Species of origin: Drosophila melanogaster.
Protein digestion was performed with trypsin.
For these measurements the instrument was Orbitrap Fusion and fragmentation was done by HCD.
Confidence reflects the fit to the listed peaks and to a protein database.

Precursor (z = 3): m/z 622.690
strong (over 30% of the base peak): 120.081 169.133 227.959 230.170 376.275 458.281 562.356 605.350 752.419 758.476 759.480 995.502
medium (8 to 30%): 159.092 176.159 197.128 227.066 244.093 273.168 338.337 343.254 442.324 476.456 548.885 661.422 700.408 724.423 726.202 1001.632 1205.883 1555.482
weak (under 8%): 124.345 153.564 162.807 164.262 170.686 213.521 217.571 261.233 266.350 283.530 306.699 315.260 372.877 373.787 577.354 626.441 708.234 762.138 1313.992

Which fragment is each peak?
376.275 y1, 562.356 y2, 661.422 y3, 758.476 y4, 343.254 b1, 458.281 b2, 605.350 b3, 752.419 b4, 995.502 b6, 273.168 y2-NH3++, 315.260 a1, 577.354 a3, 724.423 a4, 169.133 internal-PV-CO, 197.128 internal-PV, 244.093 internal-QD, 120.081 imm. F, 159.092 imm. W, 230.170 tag ion

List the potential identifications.
[+229.1629]-LDFFQDIPVWK[+229.1629] [99%]

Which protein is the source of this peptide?
Muscle-specific protein 300 kDa (Msp300, M9MRD1), residues 1224 to 1234.